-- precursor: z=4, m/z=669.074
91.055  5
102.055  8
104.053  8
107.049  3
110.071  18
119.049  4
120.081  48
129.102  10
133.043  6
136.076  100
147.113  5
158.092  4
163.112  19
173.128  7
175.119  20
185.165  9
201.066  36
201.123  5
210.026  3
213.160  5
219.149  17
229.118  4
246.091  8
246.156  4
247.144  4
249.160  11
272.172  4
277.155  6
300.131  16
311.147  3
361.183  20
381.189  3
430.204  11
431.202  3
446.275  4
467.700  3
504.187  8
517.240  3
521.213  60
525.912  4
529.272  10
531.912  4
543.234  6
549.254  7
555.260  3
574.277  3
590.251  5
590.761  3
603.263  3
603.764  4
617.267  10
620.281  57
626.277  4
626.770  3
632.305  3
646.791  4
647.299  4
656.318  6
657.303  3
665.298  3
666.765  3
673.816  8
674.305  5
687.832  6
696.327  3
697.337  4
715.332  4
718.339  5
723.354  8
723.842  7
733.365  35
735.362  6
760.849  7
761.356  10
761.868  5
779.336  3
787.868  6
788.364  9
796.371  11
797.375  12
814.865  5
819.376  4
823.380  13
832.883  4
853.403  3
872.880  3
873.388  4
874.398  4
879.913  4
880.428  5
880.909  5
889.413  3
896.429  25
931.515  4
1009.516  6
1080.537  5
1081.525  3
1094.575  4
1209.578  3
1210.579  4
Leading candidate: AFVN[Deamidated]QHLC[Carbamidomethyl]GSHLVEALYLVC[Carbamidomethyl]GER (low, 50%); AFVNQ[Deamidated]HLC[Carbamidomethyl]GSHLVEALYLVC[Carbamidomethyl]GER (very low, 35%); other (very low, 15%)
Too few site-determining ions to place the modification firmly.
Peak identities (best match):
imm. E	102.055
imm. H	110.071
imm. F	120.081
imm. C(cam)	133.043
imm. Y	136.076
y(1)-NH3	158.092
y(1)	175.119
LV-CO internal	185.165
VE-CO internal	201.123
LV internal	213.160
FV-CO internal	219.149
VE internal	229.118
FV internal	247.144
LY-CO internal	249.160
LY internal	277.155
y(3)	361.183
y(4)-NH3	504.187
y(4)	521.213
b(14)(3+)	531.912
y(5)-NH3	603.263
y(5)	620.281
b(11)(2+)	626.770
b(12)-H2O(2+)	674.305
b(13)-H2O(2+)	723.842
y(6)	733.365
b(14)-H2O(2+)	788.364
b(14)(2+)	797.375
b(15)(2+)	832.883
b(16)-H2O(2+)	880.428
y(7)	896.429
y(8)	1009.516
y(9)	1080.537
y(10)	1209.578
y(10) 13C	1210.579

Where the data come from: The sample was taken from Homo sapiens. Peptide fragmentation: HCD.